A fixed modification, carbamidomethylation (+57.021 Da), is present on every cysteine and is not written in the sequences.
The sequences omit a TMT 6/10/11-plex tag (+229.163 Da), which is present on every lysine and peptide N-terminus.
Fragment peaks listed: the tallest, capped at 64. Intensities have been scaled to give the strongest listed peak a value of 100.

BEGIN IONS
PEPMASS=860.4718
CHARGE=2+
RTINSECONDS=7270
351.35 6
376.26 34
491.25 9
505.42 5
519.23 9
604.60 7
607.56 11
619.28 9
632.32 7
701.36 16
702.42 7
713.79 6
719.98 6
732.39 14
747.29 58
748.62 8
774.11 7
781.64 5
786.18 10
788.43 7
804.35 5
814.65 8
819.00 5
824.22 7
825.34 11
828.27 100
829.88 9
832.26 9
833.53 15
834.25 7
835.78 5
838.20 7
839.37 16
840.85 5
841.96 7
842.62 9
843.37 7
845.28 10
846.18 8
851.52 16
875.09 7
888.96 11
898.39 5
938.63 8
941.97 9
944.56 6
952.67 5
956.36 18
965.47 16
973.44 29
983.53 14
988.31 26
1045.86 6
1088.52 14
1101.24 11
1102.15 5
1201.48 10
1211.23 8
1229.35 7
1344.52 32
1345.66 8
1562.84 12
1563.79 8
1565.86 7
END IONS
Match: CELDQLLQDK
Posterior probability: 99%
Formula: C68[13C]8H128N16[15N]2O24S | Theoretical neutral mass: 1718.9279 Da | Precursor error: +0.7 ppm | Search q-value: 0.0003 | Residues whose order the peaks leave open: C1-E2
Identified fragments: y5-NH3 828.27, b4 747.29, y1 376.26, b9 1344.52, y6 973.44, b6 988.31, y6-NH3 956.36, precursor-H2O^2 851.52, y7 1088.52, y4 732.39, b7 1101.24, y5 845.28, y8 1201.48, b2 519.23, y2 491.25, y3 619.28, b9 13C 1345.66, b3 632.32, b8 1229.35, b5 875.09, b7 13C 1102.15

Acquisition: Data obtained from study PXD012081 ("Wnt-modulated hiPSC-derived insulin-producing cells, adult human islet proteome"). Source species: Homo sapiens. The study tests whether modulating Wnt signalling (WNT3A, WNT4, WNT5A, WNT5B, WNT5A plus WNT5B, or the tankyrase inhibitor G007-LK) helps hiPSC-derived stage 7 insulin-producing cells mature toward adult human islets. Cells from three hiPSC lines at stages S6, S7 day 7, S7 day 14 and Wnt-modulated S7 cells, together with pooled adult human islets, were compared by TMT 11-plex global proteomics. Each LC-MS run is one basic-pH fraction of a multiplexed pool, so each run holds all conditions. The sample: run type: fraction series; material: hiPSC-derived pancreatic endocrine cells and adult pancreatic islets (mixed in TMT pool); extract: basic pH reversed-phase peptide fraction. Digestion enzyme: trypsin. The measurements used Orbitrap Fusion as the mass spectrometer and CID for fragmentation. Fragments were measured at unit resolution, so match them within 0.5 m/z.